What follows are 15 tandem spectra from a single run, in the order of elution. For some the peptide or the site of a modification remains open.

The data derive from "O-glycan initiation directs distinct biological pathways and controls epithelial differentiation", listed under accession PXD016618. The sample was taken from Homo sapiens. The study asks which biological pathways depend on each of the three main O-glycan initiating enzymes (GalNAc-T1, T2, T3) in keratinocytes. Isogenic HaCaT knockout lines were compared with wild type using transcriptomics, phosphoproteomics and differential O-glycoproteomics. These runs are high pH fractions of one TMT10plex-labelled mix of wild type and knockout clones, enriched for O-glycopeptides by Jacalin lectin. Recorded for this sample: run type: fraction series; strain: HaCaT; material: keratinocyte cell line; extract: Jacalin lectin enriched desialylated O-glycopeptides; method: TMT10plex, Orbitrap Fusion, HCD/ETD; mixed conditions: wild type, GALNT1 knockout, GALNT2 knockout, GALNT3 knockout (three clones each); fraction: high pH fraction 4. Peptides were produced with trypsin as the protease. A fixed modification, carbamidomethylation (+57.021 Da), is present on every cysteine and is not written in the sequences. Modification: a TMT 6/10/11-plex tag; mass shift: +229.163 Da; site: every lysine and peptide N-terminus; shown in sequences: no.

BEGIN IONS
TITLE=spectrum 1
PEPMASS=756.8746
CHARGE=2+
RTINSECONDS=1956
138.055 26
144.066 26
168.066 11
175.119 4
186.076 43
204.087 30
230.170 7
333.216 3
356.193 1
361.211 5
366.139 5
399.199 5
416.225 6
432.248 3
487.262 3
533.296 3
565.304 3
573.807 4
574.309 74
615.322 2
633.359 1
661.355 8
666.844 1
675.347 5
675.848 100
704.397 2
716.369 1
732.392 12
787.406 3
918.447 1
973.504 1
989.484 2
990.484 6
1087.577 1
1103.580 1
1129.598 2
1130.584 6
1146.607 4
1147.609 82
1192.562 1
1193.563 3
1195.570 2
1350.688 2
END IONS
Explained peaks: y1+ at 175.12, y4+ at 416.23, y5+ at 487.26, y6+ at 615.32, y7+ at 716.37, y8+ at 787.41, b1+ at 361.21, b2+ at 432.25, b3+ at 533.30, b4+ at 661.36, b5+ at 732.39, b8+ at 973.50, y4-NH3+ at 399.20, a1+ at 333.22, a4+ at 633.36, a5+ at 704.40, oxonium HexNAc fragment at 138.06, oxonium HexNAc fragment at 144.07, oxonium HexNAc-2H2O at 168.07, oxonium HexNAc-H2O at 186.08, oxonium HexNAc at 204.09, oxonium HexHexNAc at 366.14, Y0++ at 574.31, Y1++ at 675.85, Y0+ at 1147.61, Y1+ at 1350.69, intact tag at 230.17
Leading candidate: MATQAPGSR, carrying O-linked sugar of composition HexNAc1Hex1 (+365.132 Da) at an undetermined site
Confidence: 0.90

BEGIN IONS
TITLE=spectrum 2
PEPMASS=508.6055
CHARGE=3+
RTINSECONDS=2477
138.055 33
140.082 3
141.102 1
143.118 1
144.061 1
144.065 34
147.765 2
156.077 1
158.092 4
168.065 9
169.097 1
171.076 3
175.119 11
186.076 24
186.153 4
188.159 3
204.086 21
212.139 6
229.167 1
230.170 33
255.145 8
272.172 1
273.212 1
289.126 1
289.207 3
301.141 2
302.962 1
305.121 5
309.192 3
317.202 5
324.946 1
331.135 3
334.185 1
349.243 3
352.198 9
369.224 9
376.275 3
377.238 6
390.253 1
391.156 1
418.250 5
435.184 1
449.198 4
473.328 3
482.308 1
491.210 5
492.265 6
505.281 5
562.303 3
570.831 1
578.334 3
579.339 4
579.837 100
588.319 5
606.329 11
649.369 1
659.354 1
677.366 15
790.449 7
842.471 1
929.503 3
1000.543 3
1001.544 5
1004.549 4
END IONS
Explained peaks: y1+ at 175.12, y2+ at 272.17, y3+ at 369.22, y4+ at 482.31, y8+ at 842.47, b1+ at 317.20, b2+ at 418.25, b3+ at 505.28, b4+ at 606.33, b5+ at 677.37, b6+ at 790.45, y1-NH3+ at 158.09, y2-NH3+ at 255.15, y3-NH3+ at 352.20, b4-H2O+ at 588.32, b5-H2O+ at 659.35, a1+ at 289.21, a2+ at 390.25, a4+ at 578.33, a5+ at 649.37, oxonium HexNAc fragment at 138.06, oxonium HexNAc fragment at 144.07, oxonium HexNAc-2H2O at 168.07, oxonium HexNAc-H2O at 186.08, oxonium HexNAc at 204.09, Y0++ at 579.84, intact tag at 230.17
Leading candidate: STSTALPPR + O-linked sugar of composition HexNAc1Hex1 (+365.132 Da) (site open)
Confidence: 0.90

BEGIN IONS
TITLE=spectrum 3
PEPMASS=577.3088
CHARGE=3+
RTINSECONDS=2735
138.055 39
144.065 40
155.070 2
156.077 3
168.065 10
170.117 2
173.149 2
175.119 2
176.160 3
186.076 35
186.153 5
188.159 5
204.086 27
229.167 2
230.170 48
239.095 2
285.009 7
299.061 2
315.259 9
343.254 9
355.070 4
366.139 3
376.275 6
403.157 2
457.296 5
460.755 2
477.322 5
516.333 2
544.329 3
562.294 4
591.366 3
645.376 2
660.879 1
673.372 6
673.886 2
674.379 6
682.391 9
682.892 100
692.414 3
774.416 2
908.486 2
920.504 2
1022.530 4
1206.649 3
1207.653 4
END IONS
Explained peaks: y1+ at 376.28, y2+ at 477.32, y3+ at 591.37, y4+ at 692.41, y6+ at 908.49, y7+ at 1022.53, b1+ at 343.25, b2+ at 457.30, b3+ at 544.33, b4+ at 673.37, b5+ at 774.42, a1+ at 315.26, a3+ at 516.33, a4+ at 645.38, oxonium HexNAc fragment at 138.06, oxonium HexNAc fragment at 144.07, oxonium HexNAc-2H2O at 168.07, oxonium HexNAc-H2O at 186.08, oxonium HexNAc at 204.09, oxonium HexHexNAc at 366.14, Y0++ at 682.89, intact tag at 230.17
Leading candidate: INSETNTK plus O-linked sugar of composition HexNAc1Hex1 (+365.132 Da), site not determined
Confidence: 0.90

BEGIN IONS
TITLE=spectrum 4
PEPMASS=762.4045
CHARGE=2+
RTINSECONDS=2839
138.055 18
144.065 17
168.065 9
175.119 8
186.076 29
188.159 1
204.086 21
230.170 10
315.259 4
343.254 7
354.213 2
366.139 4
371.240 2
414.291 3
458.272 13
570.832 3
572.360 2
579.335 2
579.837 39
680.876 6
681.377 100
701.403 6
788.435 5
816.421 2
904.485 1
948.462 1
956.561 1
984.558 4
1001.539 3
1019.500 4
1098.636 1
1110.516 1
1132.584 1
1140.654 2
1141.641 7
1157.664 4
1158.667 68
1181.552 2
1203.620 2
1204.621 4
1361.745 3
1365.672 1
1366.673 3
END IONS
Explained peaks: y1+ at 175.12, y3+ at 371.24, y4+ at 458.27, y8+ at 816.42, b1+ at 343.25, b2+ at 414.29, b4+ at 572.36, b5+ at 701.40, b6+ at 788.44, b8+ at 984.56, y3-NH3+ at 354.21, a1+ at 315.26, a8+ at 956.56, oxonium HexNAc fragment at 138.06, oxonium HexNAc fragment at 144.07, oxonium HexNAc-2H2O at 168.07, oxonium HexNAc-H2O at 186.08, oxonium HexNAc at 204.09, oxonium HexHexNAc at 366.14, Y0++ at 579.84, Y1++ at 681.38, Y0+ at 1158.67, Y1+ at 1361.75, intact tag at 230.17
Leading candidate: LAGTESPVR, carrying O-linked sugar of composition HexNAc1Hex1 (+365.132 Da) at an undetermined site
Confidence: 0.90

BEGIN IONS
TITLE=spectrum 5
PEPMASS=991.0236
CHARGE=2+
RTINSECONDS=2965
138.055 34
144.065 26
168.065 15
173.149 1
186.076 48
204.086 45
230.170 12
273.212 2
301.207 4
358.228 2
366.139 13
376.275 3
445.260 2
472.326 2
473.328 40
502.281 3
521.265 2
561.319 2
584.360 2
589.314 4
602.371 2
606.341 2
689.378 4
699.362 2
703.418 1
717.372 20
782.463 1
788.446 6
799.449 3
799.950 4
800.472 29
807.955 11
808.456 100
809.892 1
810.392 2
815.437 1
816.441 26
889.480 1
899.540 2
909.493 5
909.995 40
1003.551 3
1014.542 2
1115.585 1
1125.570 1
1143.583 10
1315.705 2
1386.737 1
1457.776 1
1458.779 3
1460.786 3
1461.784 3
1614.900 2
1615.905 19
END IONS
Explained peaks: y1+ at 376.28, y2+ at 473.33, y3+ at 602.37, y4+ at 703.42, y5+ at 800.47, y6+ at 899.54, y11+ at 1315.71, b1+ at 301.21, b2+ at 358.23, b3+ at 445.26, b4+ at 502.28, b5+ at 589.31, b6+ at 717.37, b7+ at 816.44, b9+ at 1014.54, b10+ at 1143.58, y3-H2O+ at 584.36, y5-H2O+ at 782.46, b6-H2O+ at 699.36, b10-H2O+ at 1125.57, a1+ at 273.21, a5+ at 561.32, a6+ at 689.38, a7+ at 788.45, a10+ at 1115.59, oxonium HexNAc fragment at 138.06, oxonium HexNAc fragment at 144.07, oxonium HexNAc-2H2O at 168.07, oxonium HexNAc-H2O at 186.08, oxonium HexNAc at 204.09, oxonium HexHexNAc at 366.14, Y0++ at 808.46, Y1++ at 910.00, Y0+ at 1615.91, intact tag at 230.17
Leading candidate: AGSGSQVPTEPK + O-linked sugar of composition HexNAc1Hex1 (+365.132 Da) (site open)
Confidence: 0.90

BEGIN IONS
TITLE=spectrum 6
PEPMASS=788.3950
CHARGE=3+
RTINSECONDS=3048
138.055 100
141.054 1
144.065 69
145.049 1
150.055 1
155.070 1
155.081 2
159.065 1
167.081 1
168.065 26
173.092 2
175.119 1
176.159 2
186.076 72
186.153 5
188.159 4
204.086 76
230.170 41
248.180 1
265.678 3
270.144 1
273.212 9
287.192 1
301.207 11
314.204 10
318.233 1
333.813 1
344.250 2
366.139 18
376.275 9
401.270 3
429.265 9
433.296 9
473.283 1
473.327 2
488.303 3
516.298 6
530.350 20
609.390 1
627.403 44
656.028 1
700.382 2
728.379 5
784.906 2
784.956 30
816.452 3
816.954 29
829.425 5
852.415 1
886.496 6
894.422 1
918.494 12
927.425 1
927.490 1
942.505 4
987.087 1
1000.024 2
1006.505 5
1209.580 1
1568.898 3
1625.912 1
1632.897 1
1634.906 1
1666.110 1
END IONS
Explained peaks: y1+ at 376.28, y2+ at 433.30, y3+ at 530.35, y3++ at 265.68, y4+ at 627.40, y4++ at 314.20, b1+ at 301.21, b2+ at 429.27, b3+ at 516.30, b7+ at 1006.51, y4-H2O+ at 609.39, b5-CH4SO+ at 728.38, b6-CH4SO+ at 829.43, b7-CH4SO+ at 942.51, a1+ at 273.21, a2+ at 401.27, a3+ at 488.30, oxonium HexNAc fragment at 138.06, oxonium HexNAc fragment at 144.07, oxonium HexNAc-2H2O at 168.07, oxonium HexNAc-H2O at 186.08, oxonium HexNAc at 204.09, oxonium HexHexNAc at 366.14, Y0++ at 816.95, Y1++ at 918.49, Y0+ at 1632.90, internal-PG at 155.08, intact tag at 230.17
Leading candidate: AQSM(+15.99)ETLPPGK with O-linked sugar of composition HexNAc2Hex2 (+730.264 Da); the site is not settled
Confidence: 0.90

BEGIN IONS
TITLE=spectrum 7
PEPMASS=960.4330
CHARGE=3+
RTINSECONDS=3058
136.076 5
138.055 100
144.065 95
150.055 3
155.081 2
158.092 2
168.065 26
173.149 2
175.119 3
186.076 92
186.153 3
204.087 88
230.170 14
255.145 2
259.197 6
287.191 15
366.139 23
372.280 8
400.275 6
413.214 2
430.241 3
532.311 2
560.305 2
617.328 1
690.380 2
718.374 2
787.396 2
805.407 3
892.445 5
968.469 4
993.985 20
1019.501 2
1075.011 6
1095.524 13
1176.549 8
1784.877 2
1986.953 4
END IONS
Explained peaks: y1+ at 175.12, y4+ at 430.24, b1+ at 287.19, b2+ at 400.28, b3+ at 560.31, b4+ at 617.33, b5+ at 718.37, b6+ at 805.41, b7+ at 968.47, y1-NH3+ at 158.09, y4-NH3+ at 413.21, b6-H2O+ at 787.40, a1+ at 259.20, a2+ at 372.28, a3+ at 532.31, a5+ at 690.38, oxonium HexNAc fragment at 138.06, oxonium HexNAc fragment at 144.07, oxonium HexNAc-2H2O at 168.07, oxonium HexNAc-H2O at 186.08, oxonium HexNAc at 204.09, oxonium HexHexNAc at 366.14, Y0++ at 892.45, Y1++ at 993.99, Y1+ at 1986.95, internal-PG at 155.08, immonium Y at 136.08, intact tag at 230.17
Leading candidate: GICGTSYPTTSPGTR and O-linked sugar of composition HexNAc3Hex3 (+1095.397 Da), position not fixed by the fragments
Confidence: 0.90

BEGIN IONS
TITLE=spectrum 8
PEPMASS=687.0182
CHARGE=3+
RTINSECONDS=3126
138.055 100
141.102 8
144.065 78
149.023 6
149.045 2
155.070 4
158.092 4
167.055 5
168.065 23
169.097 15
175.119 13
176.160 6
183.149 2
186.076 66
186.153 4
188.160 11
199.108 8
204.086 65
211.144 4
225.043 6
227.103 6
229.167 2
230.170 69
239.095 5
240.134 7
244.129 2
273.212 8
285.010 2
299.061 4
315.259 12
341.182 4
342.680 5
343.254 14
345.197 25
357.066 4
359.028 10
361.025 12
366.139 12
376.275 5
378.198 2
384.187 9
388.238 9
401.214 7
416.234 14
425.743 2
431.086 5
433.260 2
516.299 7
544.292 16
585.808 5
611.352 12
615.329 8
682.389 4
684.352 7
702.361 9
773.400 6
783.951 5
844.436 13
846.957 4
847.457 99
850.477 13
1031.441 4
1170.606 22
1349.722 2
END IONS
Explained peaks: y1+ at 175.12, y3+ at 401.21, y5+ at 611.35, y6+ at 682.39, y8+ at 850.48, y8++ at 425.74, y14+ at 1349.72, b1+ at 345.20, b2+ at 416.23, b3+ at 544.29, b4+ at 615.33, b5+ at 702.36, b6+ at 773.40, b7+ at 844.44, y1-NH3+ at 158.09, y3-NH3+ at 384.19, b5-H2O+ at 684.35, a2+ at 388.24, a3+ at 516.30, oxonium HexNAc fragment at 138.06, oxonium HexNAc fragment at 144.07, oxonium HexNAc-2H2O at 168.07, oxonium HexNAc-H2O at 186.08, oxonium HexNAc at 204.09, oxonium HexHexNAc at 366.14, Y0++ at 847.46, internal-AP-CO at 141.10, internal-AP at 169.10, internal-PL-CO at 183.15, internal-PE-CO at 199.11, internal-PL at 211.14, internal-PE at 227.10, internal-AAP at 240.13, intact tag at 230.17
Leading candidate: DAQAS(+365.13)AAPAAPLPER
Confidence: 0.90
Chemical formula: C84[13C]4H144N21[15N]O34
Protein's organism: Homo sapiens

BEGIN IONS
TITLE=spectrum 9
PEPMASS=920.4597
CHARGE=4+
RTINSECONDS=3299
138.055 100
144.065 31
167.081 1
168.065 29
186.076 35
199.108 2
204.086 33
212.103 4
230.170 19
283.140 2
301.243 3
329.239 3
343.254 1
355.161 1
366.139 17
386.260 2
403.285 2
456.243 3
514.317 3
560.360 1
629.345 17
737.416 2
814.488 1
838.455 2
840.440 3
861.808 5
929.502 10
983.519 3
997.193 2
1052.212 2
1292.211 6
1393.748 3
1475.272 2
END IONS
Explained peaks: none made
Leading candidate: none found

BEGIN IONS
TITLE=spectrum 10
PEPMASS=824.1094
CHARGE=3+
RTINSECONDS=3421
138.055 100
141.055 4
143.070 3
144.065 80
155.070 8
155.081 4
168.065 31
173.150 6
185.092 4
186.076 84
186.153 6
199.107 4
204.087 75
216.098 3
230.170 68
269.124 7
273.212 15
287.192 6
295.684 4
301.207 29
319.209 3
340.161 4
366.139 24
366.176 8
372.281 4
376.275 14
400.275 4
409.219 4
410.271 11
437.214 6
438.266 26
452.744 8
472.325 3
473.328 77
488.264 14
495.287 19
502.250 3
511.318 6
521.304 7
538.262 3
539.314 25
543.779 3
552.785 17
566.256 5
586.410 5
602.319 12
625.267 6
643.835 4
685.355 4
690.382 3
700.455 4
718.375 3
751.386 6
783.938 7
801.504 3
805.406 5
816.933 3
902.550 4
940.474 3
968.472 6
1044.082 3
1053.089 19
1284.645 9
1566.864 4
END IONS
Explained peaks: y1+ at 376.28, y2+ at 473.33, y3+ at 586.41, y4+ at 700.46, y5+ at 801.50, y6+ at 902.55, y13+ at 1566.86, y13++ at 783.94, b1+ at 301.21, b2+ at 438.27, b3+ at 539.31, b7++ at 452.74, b8++ at 488.26, b9++ at 552.79, b10++ at 602.32, b14++ at 816.93, b3-H2O+ at 521.30, b9-H2O++ at 543.78, b11-H2O++ at 643.84, b13-H2O++ at 751.39, a1+ at 273.21, a2+ at 410.27, a3+ at 511.32, oxonium HexNAc fragment at 138.06, oxonium HexNAc fragment at 144.07, oxonium HexNAc-2H2O at 168.07, oxonium HexNAc-H2O at 186.08, oxonium HexNAc at 204.09, oxonium HexHexNAc at 366.14, Y0++ at 1053.09, internal-PG at 155.08, internal-TP at 199.11, internal-TN at 216.10, internal-PGN at 269.12, internal-PGNA at 340.16, internal-PPGN at 366.18, internal-PPGNA at 437.21, internal-PPGNAE at 566.26, intact tag at 230.17
Leading candidate: AHTPPGNAEVTTNIPK + O-linked sugar of composition HexNAc1Hex1 (+365.132 Da) (site open)
Confidence: 0.90

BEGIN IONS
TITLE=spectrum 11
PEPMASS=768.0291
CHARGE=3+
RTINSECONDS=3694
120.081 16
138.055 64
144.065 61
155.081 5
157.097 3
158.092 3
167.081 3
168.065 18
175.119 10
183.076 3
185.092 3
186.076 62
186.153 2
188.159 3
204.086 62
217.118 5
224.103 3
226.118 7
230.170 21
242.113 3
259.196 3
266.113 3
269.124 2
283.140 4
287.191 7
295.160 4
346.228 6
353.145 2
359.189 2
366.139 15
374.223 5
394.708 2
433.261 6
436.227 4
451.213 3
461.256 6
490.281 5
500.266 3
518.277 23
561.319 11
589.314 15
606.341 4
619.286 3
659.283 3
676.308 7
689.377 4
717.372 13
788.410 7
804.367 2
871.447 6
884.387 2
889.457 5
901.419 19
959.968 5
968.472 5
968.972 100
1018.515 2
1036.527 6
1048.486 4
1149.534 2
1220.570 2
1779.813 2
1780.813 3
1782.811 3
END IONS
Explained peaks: y1+ at 175.12, y5+ at 619.29, y6+ at 676.31, y7+ at 804.37, y8+ at 901.42, y8++ at 451.21, y9+ at 1048.49, y10+ at 1149.53, y11+ at 1220.57, b1+ at 287.19, b2+ at 374.22, b3+ at 461.26, b4+ at 518.28, b5+ at 589.31, b6+ at 717.37, b7+ at 788.41, b8+ at 889.46, b9+ at 1036.53, y1-NH3+ at 158.09, y6-NH3+ at 659.28, y8-NH3+ at 884.39, b4-H2O+ at 500.27, b8-H2O+ at 871.45, b9-H2O+ at 1018.52, a1+ at 259.20, a2+ at 346.23, a3+ at 433.26, a4+ at 490.28, a5+ at 561.32, a6+ at 689.38, oxonium HexNAc fragment at 138.06, oxonium HexNAc fragment at 144.07, oxonium HexNAc-2H2O at 168.07, oxonium HexNAc-H2O at 186.08, oxonium HexNAc at 204.09, oxonium HexHexNAc at 366.14, Y0++ at 968.97, internal-GP at 155.08, internal-PS-CO at 157.10, internal-PS-H2O at 167.08, internal-PS at 185.09, internal-GPS-H2O at 224.10, internal-PQ at 226.12, internal-GPS at 242.11, internal-PQG at 283.14, immonium F at 120.08, intact tag at 230.17
Leading candidate: GSSGAQATFPQGPSMER with O-linked sugar of composition HexNAc1Hex1 (+365.132 Da) (unlocalised)
Confidence: 0.90

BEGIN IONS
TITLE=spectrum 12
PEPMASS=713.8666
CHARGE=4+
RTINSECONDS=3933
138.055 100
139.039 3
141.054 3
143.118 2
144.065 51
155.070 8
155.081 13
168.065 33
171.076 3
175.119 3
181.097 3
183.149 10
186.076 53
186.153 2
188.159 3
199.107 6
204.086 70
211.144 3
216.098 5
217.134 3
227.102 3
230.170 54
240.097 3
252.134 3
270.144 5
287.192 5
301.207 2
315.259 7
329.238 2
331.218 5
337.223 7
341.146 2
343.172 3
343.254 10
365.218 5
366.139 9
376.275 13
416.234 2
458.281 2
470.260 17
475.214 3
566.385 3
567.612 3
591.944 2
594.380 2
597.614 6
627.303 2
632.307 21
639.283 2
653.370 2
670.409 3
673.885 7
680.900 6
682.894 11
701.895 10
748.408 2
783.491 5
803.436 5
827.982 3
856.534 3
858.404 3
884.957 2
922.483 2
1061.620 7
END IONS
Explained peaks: none made
Leading candidate: unidentified

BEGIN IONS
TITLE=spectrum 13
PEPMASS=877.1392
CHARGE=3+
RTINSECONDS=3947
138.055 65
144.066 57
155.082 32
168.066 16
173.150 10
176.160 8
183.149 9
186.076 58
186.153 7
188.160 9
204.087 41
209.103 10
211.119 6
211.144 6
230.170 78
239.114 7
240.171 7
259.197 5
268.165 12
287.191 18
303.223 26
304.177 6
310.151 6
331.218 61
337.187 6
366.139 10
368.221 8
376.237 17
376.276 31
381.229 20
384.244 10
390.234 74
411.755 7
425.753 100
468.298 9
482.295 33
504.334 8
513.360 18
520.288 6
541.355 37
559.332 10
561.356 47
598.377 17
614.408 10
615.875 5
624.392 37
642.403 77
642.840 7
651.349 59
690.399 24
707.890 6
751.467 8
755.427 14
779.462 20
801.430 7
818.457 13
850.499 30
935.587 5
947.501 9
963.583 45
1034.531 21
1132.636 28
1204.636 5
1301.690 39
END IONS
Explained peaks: y1+ at 376.28, y2+ at 504.33, y3+ at 561.36, y4+ at 690.40, y5+ at 818.46, y6+ at 947.50, y7+ at 1034.53, y9+ at 1204.64, y10+ at 1301.69, y10++ at 651.35, y11++ at 707.89, b1+ at 331.22, b3+ at 541.36, b4+ at 642.40, b5+ at 779.46, b5++ at 390.23, b6+ at 850.50, b6++ at 425.75, b7+ at 963.58, b7++ at 482.30, b9++ at 559.33, b10++ at 615.88, y4-NH3++ at 337.19, y5-NH3+ at 801.43, y10-NH3++ at 642.84, b4-H2O+ at 624.39, b5-H2O++ at 381.23, a1+ at 303.22, a3+ at 513.36, a4+ at 614.41, a5+ at 751.47, a7+ at 935.59, oxonium HexNAc fragment at 138.06, oxonium HexNAc fragment at 144.07, oxonium HexNAc-2H2O at 168.07, oxonium HexNAc-H2O at 186.08, oxonium HexNAc at 204.09, oxonium HexHexNAc at 366.14, Y0+++ at 755.43, Y0++ at 1132.64, internal-PG at 155.08, internal-PL-CO at 183.15, internal-HA at 209.10, internal-TH-CO at 211.12, internal-PL at 211.14, internal-TH at 239.11, internal-LPG at 268.17, internal-THA at 310.15, internal-PLTHA at 520.29, intact tag at 230.17
Leading candidate: TPLTHALPGLSEQEGQK + O-linked sugar of composition HexNAc1Hex1 (+365.132 Da) (site open)
Confidence: 0.90

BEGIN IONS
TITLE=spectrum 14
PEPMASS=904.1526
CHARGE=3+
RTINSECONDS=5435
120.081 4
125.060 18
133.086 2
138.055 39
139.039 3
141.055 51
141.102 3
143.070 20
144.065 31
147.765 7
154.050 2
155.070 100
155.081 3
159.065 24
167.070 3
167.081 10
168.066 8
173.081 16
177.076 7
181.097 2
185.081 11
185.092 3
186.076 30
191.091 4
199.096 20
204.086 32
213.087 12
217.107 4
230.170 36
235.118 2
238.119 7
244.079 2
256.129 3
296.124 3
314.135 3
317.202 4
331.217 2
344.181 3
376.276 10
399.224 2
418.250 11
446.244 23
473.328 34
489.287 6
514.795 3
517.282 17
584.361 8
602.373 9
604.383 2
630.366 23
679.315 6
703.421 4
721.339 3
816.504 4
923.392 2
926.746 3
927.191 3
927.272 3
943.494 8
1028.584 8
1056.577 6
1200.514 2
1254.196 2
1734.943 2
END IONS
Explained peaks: y1+ at 376.28, y2+ at 473.33, y3+ at 602.37, y4+ at 703.42, y5+ at 816.50, y7+ at 1028.58, y7++ at 514.80, b1+ at 317.20, b2+ at 446.24, b3+ at 517.28, b4+ at 630.37, b7+ at 943.49, b8+ at 1056.58, y3-H2O+ at 584.36, a2+ at 418.25, a3+ at 489.29, oxonium HexNAc fragment at 138.06, oxonium HexNAc fragment at 144.07, oxonium HexNAc-2H2O at 168.07, oxonium HexNAc-H2O at 186.08, oxonium HexNAc at 204.09, Y0++ at 1254.20, internal-PS-H2O at 167.08, internal-PS at 185.09, internal-PD at 213.09, internal-APS-H2O at 238.12, internal-APS at 256.13, internal-PTD-H2O at 296.12, internal-PTD at 314.14, internal-LTE at 344.18, intact tag at 230.17
Leading candidate: SEALPTDLPAPSAPDLTEPK and O-linked sugar of composition HexNAc1 (+203.079 Da), position not fixed by the fragments
Confidence: 0.90

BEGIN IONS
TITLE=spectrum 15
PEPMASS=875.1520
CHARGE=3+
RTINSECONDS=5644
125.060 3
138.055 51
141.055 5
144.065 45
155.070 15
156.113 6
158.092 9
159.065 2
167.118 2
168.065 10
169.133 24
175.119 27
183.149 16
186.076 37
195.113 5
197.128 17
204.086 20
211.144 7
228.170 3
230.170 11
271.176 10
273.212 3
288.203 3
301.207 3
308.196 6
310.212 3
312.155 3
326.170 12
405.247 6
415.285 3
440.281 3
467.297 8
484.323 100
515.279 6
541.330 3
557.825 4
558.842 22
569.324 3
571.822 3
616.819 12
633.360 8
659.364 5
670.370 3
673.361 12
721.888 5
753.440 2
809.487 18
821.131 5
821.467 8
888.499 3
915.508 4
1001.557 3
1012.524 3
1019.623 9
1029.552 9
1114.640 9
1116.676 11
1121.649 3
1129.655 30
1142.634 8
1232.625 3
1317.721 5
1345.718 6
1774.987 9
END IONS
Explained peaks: y1+ at 175.12, y2+ at 288.20, y4+ at 484.32, y7+ at 809.49, y7++ at 405.25, y9+ at 1019.62, y10+ at 1116.68, y10++ at 558.84, b1+ at 301.21, b6+ at 915.51, b7+ at 1029.55, b7++ at 515.28, b8+ at 1142.63, b8++ at 571.82, b14+ at 1774.99, y1-NH3+ at 158.09, y2-NH3+ at 271.18, y4-NH3+ at 467.30, b2-NH3+ at 440.28, b3-NH3+ at 569.32, b4-NH3+ at 670.37, b7-NH3+ at 1012.52, a1+ at 273.21, a7+ at 1001.56, a8+ at 1114.64, oxonium HexNAc fragment at 138.06, oxonium HexNAc fragment at 144.07, oxonium HexNAc-2H2O at 168.07, oxonium HexNAc-H2O at 186.08, oxonium HexNAc at 204.09, Y0+++ at 753.44, Y1+++ at 821.13, Y0++ at 1129.66, internal-PP-CO at 167.12, internal-PV-CO at 169.13, internal-LP-CO at 183.15, internal-PP at 195.11, internal-PV at 197.13, internal-LP at 211.14, internal-LPP at 308.20, internal-PVL at 310.21, internal-DPV at 312.16, internal-PLD at 326.17, internal-PPLPLD at 633.36, intact tag at 230.17, Y1+++ iso1 at 821.47
Leading candidate: ARET(+365.13)VENLPPLPLDPVLR
Confidence: 0.90
Chemical formula: C113[13C]4H196N27[15N]O39
Protein's organism: Homo sapiens